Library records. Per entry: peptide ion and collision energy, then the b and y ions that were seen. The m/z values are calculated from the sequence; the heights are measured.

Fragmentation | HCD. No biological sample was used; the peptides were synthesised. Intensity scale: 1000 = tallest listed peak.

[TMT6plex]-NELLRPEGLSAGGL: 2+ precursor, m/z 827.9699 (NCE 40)
132.102, 347 = y1; 189.123, 389 = y2; 246.145, 194 = y3; 344.213, 514 = b1; 404.214, 42 = y5; 473.256, 1000 = b2; 517.298, 28 = y6; 541.314, 458 = b7^2
569.825, 194 = b8^2; 574.320, 28 = y7; 586.340, 1000 = b3; 591.846, 97 = y12^2; 626.367, 181 = b9^2; 669.883, 444 = b10^2; 699.424, 708 = b4; 705.401, 181 = b11^2
733.912, 250 = b12^2; 762.423, 236 = b13^2; 800.415, 361 = y9; 855.525, 153 = b5; 956.516, 222 = y10; 1069.600, 333 = y11; 1081.620, 97 = b7; 1138.642, 111 = b8
1182.684, 444 = y12; 1251.726, 69 = b9; 1311.727, 250 = y13; 1338.758, 153 = b10

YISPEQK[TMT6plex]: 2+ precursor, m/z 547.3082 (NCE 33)
277.155, 280 = b2; 364.187, 110 = b3; 365.718, 1000 = y4^2; 376.276, 330 = y1; 409.234, 610 = y5^2; 504.334, 380 = y2; 633.377, 230 = y3; 730.430, 480 = y4
817.462, 470 = y5

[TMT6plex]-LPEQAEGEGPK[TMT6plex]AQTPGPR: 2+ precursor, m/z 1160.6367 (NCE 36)
175.119, 60 = y1; 272.172, 30 = y2; 343.254, 900 = b1; 426.246, 210 = y4; 440.307, 30 = b2; 527.294, 60 = y5; 569.350, 160 = b3; 590.854, 30 = y9^2
619.364, 140 = y10^2; 655.352, 60 = y6; 683.886, 20 = y11^2; 697.408, 150 = b4; 712.396, 100 = y12^2; 726.389, 90 = y7; 768.445, 100 = b5; 776.918, 20 = y13^2
812.436, 40 = y14^2; 833.464, 20 = b12^2; 876.466, 70 = y15^2; 897.488, 220 = b6; 940.987, 30 = y16^2; 948.017, 40 = b14^2; 954.509, 50 = b7; 989.513, 1000 = y17^2
1025.054, 20 = b16^2; 1083.552, 180 = b8; 1140.573, 40 = b9; 1180.700, 80 = y9; 1237.721, 380 = y10; 1366.764, 50 = y11; 1423.786, 210 = y12; 1552.828, 110 = y13
1623.865, 90 = y14; 1665.921, 20 = b12; 1751.924, 40 = y15; 1895.027, 30 = b14; 1978.019, 200 = y17

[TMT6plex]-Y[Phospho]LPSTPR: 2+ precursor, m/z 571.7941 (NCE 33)
175.119, 200 = y1; 272.172, 1000 = y2; 373.219, 280 = y3; 460.251, 30 = y4; 473.200, 190 = b1; 557.304, 170 = y5; 586.284, 320 = b2; 670.388, 70 = y6
683.337, 30 = b3; 770.369, 190 = b4; 871.416, 190 = b5

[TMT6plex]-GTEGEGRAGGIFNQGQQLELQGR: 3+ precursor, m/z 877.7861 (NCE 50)
175.119, 1000 = y1; 232.140, 472 = y2; 287.192, 494 = b1; 360.199, 330 = y3; 388.239, 439 = b2; 458.738, 132 = b7^2; 473.283, 670 = y4; 517.282, 769 = b3
522.767, 33 = b9^2; 551.278, 363 = b10^2; 574.303, 571 = b4; 602.326, 253 = y5; 607.820, 406 = b11^2; 681.354, 209 = b12^2; 703.346, 791 = b5; 715.410, 198 = y6
738.376, 319 = b13^2; 760.367, 341 = b6; 802.405, 176 = b14^2; 830.916, 132 = b15^2; 843.468, 110 = y7; 894.945, 77 = b16^2; 958.974, 33 = b17^2; 1028.548, 308 = y9
1029.527, 209 = y19^2; 1101.549, 55 = b10; 1156.607, 66 = y10; 1214.633, 44 = b11; 1270.650, 55 = y11; 1417.718, 66 = y12; 1475.744, 55 = b13

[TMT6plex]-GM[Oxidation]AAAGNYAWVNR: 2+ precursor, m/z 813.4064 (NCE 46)
175.119, 1000 = y1; 287.192, 490 = b1; 289.162, 190 = y2; 388.230, 140 = y3; 434.227, 40 = b2; 505.264, 80 = b3; 574.310, 120 = y4; 576.301, 90 = b4
645.347, 110 = y5; 647.338, 80 = b5; 704.360, 50 = b6; 808.410, 90 = y6; 818.403, 180 = b7; 922.453, 40 = y7; 979.474, 70 = y8; 1050.512, 70 = y9
1121.549, 60 = y10; 1192.586, 170 = y11

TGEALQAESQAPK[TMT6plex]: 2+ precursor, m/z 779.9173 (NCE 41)
159.076, 140 = b2; 288.119, 250 = b3; 359.156, 180 = b4; 376.276, 230 = y1; 472.240, 40 = b5; 473.328, 1000 = y2; 544.366, 210 = y3; 600.299, 10 = b6
672.424, 30 = y4; 759.456, 110 = y5; 888.499, 70 = y6; 959.536, 80 = y7; 1087.594, 20 = y8

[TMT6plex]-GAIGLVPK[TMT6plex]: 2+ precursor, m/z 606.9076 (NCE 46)
287.192, 300 = b1; 358.229, 560 = b2; 376.276, 230 = y1; 471.313, 260 = b3; 473.328, 990 = y2; 528.334, 1000 = b4; 572.397, 70 = y3; 641.418, 600 = b5
740.487, 140 = b6; 742.502, 20 = y5

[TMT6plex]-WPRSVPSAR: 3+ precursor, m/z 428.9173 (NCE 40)
175.119, 860 = y1; 215.624, 110 = y4^2; 246.156, 100 = y2; 333.188, 230 = y3; 335.205, 290 = b3^2; 378.721, 200 = b4^2; 386.725, 20 = y7^2; 416.250, 880 = b1
428.256, 230 = b5^2; 430.241, 1000 = y4; 435.251, 270 = y8^2; 476.782, 30 = b6^2; 513.302, 20 = b2; 520.298, 120 = b7^2; 529.309, 150 = y5; 616.341, 340 = y6
669.403, 30 = b3; 756.435, 50 = b4; 869.495, 10 = y8; 1039.589, 10 = b7